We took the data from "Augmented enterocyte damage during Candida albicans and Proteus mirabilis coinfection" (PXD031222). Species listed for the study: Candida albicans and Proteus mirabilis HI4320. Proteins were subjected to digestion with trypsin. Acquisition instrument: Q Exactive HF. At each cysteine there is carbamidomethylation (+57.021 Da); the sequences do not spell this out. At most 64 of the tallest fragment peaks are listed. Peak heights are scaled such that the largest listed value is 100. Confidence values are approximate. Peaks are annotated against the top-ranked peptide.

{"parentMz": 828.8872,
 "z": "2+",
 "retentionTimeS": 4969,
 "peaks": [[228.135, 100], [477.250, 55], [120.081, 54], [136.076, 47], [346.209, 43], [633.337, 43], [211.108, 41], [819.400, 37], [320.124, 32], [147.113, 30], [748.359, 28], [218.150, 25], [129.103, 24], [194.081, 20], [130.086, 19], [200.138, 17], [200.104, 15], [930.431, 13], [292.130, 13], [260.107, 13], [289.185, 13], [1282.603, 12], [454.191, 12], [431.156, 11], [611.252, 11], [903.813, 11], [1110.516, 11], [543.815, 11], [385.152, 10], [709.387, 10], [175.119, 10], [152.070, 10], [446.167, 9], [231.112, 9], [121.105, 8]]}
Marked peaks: b2 (228.135), y5 (477.250), immonium F (120.081), immonium Y (136.076), y4 (346.209), y7 (633.337), b2-NH3 (211.108), y9 (819.400), FGD internal (320.124), y1 (147.113), y8 (748.359), y2 (218.150), y1-H2O (129.103), y1-NH3 (130.086), a2 (200.138), QA internal (200.104), y10-NH3 (930.431), YQ internal (292.130), MGA internal (260.107), y3 (289.185), y11 (1110.516)
Peptide call: VQFGDYQAN[Deamidated]GVMGAAK 99%
Modifications: deamidation on N9 | Calculated monoisotopic mass: 1655.7614 Da | Error: -0.9 ppm | Intensity explained: 81% | Backbone bonds with an ion: 10 of 15 | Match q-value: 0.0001 | Species: Proteus mirabilis | Stretches of unproven order: V1-Q2, F3-D5, Y6-Q7, G10-V11